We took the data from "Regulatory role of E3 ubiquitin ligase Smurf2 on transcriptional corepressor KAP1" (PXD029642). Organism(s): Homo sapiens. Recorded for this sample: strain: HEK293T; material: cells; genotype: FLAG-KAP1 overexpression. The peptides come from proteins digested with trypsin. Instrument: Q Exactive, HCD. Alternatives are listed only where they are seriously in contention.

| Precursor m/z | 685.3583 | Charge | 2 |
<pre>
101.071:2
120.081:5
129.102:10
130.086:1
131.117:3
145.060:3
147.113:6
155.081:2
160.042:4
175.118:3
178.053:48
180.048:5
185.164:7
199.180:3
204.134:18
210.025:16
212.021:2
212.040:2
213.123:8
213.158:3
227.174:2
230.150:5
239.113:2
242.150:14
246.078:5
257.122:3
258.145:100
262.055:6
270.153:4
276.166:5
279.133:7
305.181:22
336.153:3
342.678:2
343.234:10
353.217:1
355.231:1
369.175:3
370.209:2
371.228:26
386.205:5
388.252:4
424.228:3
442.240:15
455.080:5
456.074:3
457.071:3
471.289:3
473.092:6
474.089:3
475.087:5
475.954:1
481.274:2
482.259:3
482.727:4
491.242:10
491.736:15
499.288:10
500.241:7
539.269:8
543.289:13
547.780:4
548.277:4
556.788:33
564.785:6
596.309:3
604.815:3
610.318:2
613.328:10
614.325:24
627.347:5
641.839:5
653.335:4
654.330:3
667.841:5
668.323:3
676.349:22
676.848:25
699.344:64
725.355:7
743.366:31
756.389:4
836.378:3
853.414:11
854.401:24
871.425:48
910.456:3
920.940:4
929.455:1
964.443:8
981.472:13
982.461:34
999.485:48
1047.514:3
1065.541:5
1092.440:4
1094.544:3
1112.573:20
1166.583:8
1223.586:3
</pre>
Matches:
1. SGLLQQEATHTGK	very strong
Theoretical neutral mass: 1368.6997 Da; Precursor mass error: +1.7 ppm; Explained intensity: 71%; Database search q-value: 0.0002; Taxon: Homo sapiens
Fragment assignments: Q immonium 101.071, y(1)-H2O 129.102, y(1)-NH3 130.086, b(2) 145.060, y(1) 147.113, int. LL-CO 199.180, y(2) 204.134, int. LL 227.174, a(3) 230.150, int. TH 239.113, int. LQ 242.150, int. QQ 257.122, b(3) 258.145, y(3) 305.181, a(4) 343.234, b(4)-H2O 353.217, int. LLQ 355.231, int. LQQ 370.209, b(4) 371.228, y(4)-H2O 424.228, y(4) 442.240, a(5) 471.289, b(5)-H2O 481.274, b(5)-NH3 482.259, y(9)-H2O 2+ 491.242, y(9)-NH3 2+ 491.736, b(5) 499.288, y(9) 2+ 500.241, y(5) 543.289, y(10)-H2O 2+ 547.780, y(10)-NH3 2+ 548.277, y(10) 2+ 556.788, y(6)-H2O 596.309, y(11)-NH3 2+ 604.815, b(6)-NH3 610.318, y(11) 2+ 613.328, y(6) 614.325, b(6) 627.347, y(12) 2+ 641.839, precursor-H2O 2+ 676.349, precursor-NH3 2+ 676.848, y(7)-H2O 725.355, y(7) 743.366, b(7) 756.389, y(8)-H2O 853.414, y(8)-NH3 854.401, y(8) 871.425, b(9)-H2O 910.456, y(9)-H2O 981.472, y(9)-NH3 982.461, y(9) 999.485, b(10)-H2O 1047.514, b(10) 1065.541, y(10) 1112.573, b(11) 1166.583, b(12) 1223.586